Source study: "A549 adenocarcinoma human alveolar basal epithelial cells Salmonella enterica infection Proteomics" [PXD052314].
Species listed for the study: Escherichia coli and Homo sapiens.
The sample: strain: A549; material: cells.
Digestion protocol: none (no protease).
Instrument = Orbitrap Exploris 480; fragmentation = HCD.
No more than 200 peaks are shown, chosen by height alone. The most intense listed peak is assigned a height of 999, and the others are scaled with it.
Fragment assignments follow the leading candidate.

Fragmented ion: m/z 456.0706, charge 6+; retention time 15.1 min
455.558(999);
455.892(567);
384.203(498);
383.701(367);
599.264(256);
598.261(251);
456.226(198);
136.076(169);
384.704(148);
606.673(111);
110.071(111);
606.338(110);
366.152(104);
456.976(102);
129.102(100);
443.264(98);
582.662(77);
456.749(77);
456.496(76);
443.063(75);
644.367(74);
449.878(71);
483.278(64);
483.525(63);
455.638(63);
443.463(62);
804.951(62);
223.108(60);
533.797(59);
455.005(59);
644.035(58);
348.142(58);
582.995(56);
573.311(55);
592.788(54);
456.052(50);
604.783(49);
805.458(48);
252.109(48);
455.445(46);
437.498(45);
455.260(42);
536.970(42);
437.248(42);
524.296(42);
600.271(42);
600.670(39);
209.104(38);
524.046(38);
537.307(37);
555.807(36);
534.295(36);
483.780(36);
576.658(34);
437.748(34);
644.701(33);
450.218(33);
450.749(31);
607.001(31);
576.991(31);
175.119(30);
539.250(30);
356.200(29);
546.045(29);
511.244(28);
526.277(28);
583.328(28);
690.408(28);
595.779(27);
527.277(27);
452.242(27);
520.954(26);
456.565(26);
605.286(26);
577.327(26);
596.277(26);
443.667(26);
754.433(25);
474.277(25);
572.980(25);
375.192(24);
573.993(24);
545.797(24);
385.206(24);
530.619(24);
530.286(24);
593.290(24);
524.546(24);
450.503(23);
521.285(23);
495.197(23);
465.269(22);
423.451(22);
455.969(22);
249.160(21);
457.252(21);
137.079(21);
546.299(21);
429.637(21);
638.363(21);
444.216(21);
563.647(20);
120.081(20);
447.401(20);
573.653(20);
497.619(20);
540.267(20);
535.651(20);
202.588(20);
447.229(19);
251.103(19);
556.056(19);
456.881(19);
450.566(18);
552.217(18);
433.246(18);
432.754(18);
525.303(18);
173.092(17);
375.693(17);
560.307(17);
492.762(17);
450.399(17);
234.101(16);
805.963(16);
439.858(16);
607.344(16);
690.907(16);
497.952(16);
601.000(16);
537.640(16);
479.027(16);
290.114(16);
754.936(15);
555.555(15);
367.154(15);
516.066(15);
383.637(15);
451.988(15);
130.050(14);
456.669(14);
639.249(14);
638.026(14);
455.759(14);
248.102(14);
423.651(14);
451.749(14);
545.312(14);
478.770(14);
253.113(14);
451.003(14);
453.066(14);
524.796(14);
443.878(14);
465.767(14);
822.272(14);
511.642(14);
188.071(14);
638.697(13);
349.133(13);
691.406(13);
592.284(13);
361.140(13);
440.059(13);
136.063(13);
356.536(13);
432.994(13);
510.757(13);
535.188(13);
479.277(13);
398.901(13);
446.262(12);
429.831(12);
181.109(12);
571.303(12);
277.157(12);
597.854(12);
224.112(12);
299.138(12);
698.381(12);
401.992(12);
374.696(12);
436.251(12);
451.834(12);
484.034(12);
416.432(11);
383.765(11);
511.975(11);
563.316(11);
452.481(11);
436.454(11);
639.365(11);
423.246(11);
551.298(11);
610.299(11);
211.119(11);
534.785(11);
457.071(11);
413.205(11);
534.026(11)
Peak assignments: 465.27 y8++; 533.80 y9++; 356.20 y9+++; 597.85 y10++; 398.90 y10+++; 690.41 y12++; 754.43 y13++; 804.95 y14++; 536.97 y14+++; 582.66 y15+++; 606.34 y16+++; 644.04 y17+++; 698.38 y18+++; 252.11 b2; 366.15 b3; 495.20 b4; 248.10 b4++; 552.22 b5; 639.25 b6; 234.10 b2-H2O; 348.14 b3-H2O; 535.19 b5-NH3; 453.07 precursor-H2O^6; 110.07 H immonium; 136.08 Y immonium; 137.08 Y immonium iso1; 253.11 b2 iso1; 356.54 y9+++ iso1; 367.15 b3 iso1; 465.77 y8++ iso1; 534.30 y9++ iso1; 537.31 y14+++ iso1; 537.64 y14+++ iso2; 583.00 y15+++ iso1; 583.33 y15+++ iso2; 606.67 y16+++ iso1; 644.37 y17+++ iso1; 644.70 y17+++ iso2; 690.91 y12++ iso1; 691.41 y12++ iso2; 754.94 y13++ iso1; 805.46 y14++ iso1; 805.96 y14++ iso2
Assignment: HNNEGSYLAHTQGKKHQTNLARRA
Assignment confidence: very strong
Alternatives: none
Mods: none
Monoisotopic mass: 2730.3811 Da
Intensity explained: 20%
Bond coverage: 14 of 23
Species: Homo sapiens
Order not shown by the fragments: H1-N2, G13-K14, Q17-A24